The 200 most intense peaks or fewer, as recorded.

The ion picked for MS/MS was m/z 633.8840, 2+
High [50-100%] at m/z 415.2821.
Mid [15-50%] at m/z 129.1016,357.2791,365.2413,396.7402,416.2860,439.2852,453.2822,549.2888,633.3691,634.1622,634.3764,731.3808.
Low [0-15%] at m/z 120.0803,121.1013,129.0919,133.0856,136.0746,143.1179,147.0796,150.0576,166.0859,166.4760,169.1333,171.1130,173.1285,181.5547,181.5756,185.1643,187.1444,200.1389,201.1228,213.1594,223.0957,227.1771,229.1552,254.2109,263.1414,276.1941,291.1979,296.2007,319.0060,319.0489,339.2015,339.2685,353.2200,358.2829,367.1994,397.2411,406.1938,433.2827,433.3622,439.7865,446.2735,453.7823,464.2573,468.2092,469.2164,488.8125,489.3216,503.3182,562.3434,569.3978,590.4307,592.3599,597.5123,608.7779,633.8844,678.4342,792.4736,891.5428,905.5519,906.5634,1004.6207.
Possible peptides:
* ISIKVHNIVLM, 99%
PTMs: none | Molecular formula: C58H103N15O14S | Theoretical neutral mass: 1265.7530 Da | Precursor error: +0.4 ppm | Intensity explained: 22% | Species: Homo sapiens | Neutral mass: 1265.753 Da | Specificity: one end was not made by the enzyme
Fragment assignments:
b7^2+ 396.74
b8^2+ 453.28
y2 263.14
int. VHNI 464.26
b7 792.47
b9 1004.62
b7^2+ iso1 397.24
b2 201.12
b8 905.55
b8^2+ iso1 453.78
b8 iso1 906.56
a2 173.13
b6 678.43
y1 150.06
b3-H2O 296.20
precursor^2+ 633.88

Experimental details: Sample source (organism): Homo sapiens. Digestion enzyme: chymotrypsin. Acquired on Orbitrap Eclipse with HCD.